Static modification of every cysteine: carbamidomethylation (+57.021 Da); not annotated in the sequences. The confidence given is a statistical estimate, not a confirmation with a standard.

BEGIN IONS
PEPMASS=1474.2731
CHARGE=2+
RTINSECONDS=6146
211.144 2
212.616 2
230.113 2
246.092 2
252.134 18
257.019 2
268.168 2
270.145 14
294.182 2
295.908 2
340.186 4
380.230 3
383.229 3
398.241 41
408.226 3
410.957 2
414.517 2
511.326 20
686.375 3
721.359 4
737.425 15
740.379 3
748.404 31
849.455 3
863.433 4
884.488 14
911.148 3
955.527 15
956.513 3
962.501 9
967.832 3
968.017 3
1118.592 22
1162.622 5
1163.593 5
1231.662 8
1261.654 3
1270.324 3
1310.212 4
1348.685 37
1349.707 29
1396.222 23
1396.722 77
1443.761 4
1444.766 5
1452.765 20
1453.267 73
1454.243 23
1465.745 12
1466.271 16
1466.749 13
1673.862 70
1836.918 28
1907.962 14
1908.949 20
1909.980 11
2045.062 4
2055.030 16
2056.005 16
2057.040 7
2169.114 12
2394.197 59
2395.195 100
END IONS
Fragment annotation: 748.404 y6, 863.433 y7 +D, 962.501 y8 +V, 1162.622 y10 +SI, 1348.685 y11 +W, 1673.862 y14 +PLD, 1836.918 y15 +Y, 1907.962 y16 +A, 2055.030 y17 +F, 2394.197 y20 +PEL, 1261.654 y21^2+ +K, 1396.222 y24^2+ +PTA, 686.375 b12^2+, 408.226 b4-H2O, 1465.745 p-NH3^2+, 252.134 internal PTA-H2O, 270.145 internal PTA, 340.186 internal PEL, 398.241 internal PTAK, 721.359 internal PELFAY, 2395.195 y20 iso1
Call: [Carbamyl]-IPTAKPELFAYPLDWSIVDSILMER
Assignment confidence: near certain
Elemental formula: C137H211N31O39S; Calculated monoisotopic mass: 2946.5201 Da; Intensity explained: 51%; Cleavages seen: 13 of 24; Taxon: Homo sapiens

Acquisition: Source species: Homo sapiens. Sample conditions: strain: U2OS; treatment: hydroxyurea; time: 2 h; extract: His10-SUMO-2 conjugate purification (denaturing). The proteins underwent trypsin digestion. Spectra were acquired by HCD fragmentation.